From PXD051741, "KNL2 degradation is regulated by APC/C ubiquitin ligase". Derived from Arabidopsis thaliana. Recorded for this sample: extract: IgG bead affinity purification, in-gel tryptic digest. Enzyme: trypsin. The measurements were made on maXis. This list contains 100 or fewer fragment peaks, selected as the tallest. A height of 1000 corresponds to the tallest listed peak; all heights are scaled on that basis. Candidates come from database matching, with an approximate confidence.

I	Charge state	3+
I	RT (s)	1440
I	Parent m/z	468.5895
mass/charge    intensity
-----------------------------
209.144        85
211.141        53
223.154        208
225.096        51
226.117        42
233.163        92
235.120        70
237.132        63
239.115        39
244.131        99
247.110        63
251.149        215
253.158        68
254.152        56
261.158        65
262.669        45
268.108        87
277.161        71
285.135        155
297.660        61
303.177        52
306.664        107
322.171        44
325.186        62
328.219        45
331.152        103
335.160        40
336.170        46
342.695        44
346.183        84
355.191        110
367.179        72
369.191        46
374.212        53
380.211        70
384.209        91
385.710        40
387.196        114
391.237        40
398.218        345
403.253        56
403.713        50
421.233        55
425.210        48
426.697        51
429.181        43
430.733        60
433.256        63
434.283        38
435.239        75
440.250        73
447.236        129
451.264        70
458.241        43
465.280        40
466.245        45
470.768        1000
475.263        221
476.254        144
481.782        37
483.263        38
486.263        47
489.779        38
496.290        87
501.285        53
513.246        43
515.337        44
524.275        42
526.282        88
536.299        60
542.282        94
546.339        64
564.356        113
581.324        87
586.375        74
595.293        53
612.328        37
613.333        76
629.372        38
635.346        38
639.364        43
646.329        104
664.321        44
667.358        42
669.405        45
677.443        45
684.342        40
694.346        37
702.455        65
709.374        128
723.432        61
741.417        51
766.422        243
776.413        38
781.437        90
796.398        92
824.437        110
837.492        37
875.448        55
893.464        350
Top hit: IFHLPSPHTAQR (confidence 0.99)
Calculated monoisotopic mass: 1402.7470 Da | Precursor mass error: -0.2 ppm | Intensity explained: 27% | Backbone bonds with an ion: 9 of 11 | Source protein: Elongation factor 2 (LOS1, Q9ASR1) | Taxon: Arabidopsis thaliana | Measured neutral mass: 1402.747 Da | Peptide ends: one end was not made by the enzyme
Assignments: 233.163 a2, 261.158 b2, 297.660 y5-18^2+, 303.177 y2, 306.664 y5^2+, 346.183 y6-18^2+, 355.191 y6^2+, 374.212 y3, 380.211 b3-18, 398.218 b3, 435.239 int. HLPS, 447.236 y8^2+, 458.241 y4-17, 475.263 y4, 542.282 b10-18^2+, 595.293 y5-17, 612.328 y5, 709.374 y6, 796.398 y7, 875.448 y8-18, 893.464 y8